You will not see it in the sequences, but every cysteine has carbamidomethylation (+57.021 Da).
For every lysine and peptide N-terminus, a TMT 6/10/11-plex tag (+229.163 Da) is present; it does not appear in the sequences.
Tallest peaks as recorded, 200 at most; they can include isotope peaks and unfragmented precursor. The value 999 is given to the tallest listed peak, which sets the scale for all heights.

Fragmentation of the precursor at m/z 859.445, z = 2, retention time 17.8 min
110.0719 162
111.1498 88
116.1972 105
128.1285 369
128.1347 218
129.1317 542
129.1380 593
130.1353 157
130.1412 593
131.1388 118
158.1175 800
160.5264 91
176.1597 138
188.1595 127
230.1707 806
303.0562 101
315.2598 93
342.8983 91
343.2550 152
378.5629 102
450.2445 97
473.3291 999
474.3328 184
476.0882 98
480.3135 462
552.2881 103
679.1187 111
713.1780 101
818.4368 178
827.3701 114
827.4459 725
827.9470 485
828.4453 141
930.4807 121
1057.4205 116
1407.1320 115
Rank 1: LHSGEM(+15.99)ESEPK (fairly confident, 90%)
Share of listed intensity explained: 73% | Organism: Mus musculus | Measured neutral mass: 1716.875 Da
Peak assignments: 473.3291 = y2; 230.1707 = whole tag; 827.4459 = prec-CH4SO^2; 129.1380 = reporter ion; 130.1412 = reporter ion; 129.1317 = reporter ion; 827.9470 = prec-CH4SO^2+i; 480.3135 = b2; 128.1285 = reporter ion; 128.1347 = reporter ion; 474.3328 = y2+i; 818.4368 = y5; 110.0719 = immonium H; 130.1353 = reporter ion; 343.2550 = b1; 828.4453 = prec-CH4SO^2+2i; 131.1388 = reporter ion; 315.2598 = a1

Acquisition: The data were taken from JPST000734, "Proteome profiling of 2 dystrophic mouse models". The sample was taken from Mus musculus. Sample details: strain: C57BL/6 background; material: tibialis anterior muscle; health: mixed: healthy and Duchenne muscular dystrophy models; multiplexed genotypes: wild type, mdx, mdx52 (3 mice each); fraction: IEF fraction 71. Proteins were subjected to digestion with trypsin. MS/MS on Q Exactive, fragmentation by HCD.